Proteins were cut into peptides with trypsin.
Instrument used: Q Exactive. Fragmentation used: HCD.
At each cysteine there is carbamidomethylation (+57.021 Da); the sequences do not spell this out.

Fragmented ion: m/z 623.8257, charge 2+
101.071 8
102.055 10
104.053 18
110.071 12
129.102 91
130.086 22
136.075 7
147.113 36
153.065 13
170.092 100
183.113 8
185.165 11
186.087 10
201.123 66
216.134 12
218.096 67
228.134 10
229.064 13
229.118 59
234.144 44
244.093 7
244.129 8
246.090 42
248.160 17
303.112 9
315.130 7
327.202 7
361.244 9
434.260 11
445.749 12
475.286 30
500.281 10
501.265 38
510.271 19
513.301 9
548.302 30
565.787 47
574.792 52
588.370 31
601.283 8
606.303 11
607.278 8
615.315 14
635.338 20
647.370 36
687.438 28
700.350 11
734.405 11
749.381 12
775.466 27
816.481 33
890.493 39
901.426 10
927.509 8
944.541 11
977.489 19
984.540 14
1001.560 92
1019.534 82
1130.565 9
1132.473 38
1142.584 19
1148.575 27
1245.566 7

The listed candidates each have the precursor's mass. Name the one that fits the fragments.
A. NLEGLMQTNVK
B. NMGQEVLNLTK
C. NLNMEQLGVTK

The answer is B.

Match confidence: very strong
What each peak is: 101.07 imm. Q, 102.06 imm. E, 104.05 imm. M, 129.10 y1-H2O, 130.09 y1-NH3, 147.11 y1, 218.10 a2, 229.06 b2-NH3, 246.09 b2, 248.16 y2, 303.11 b3, 315.13 int GQE, 327.20 int VLN, 361.24 y3, 475.29 y4, 588.37 y5, 615.32 p-NH3^2+, 687.44 y6, 816.48 y7, 927.51 y8-NH3, 944.54 y8, 984.54 y9-NH3, 1001.56 y9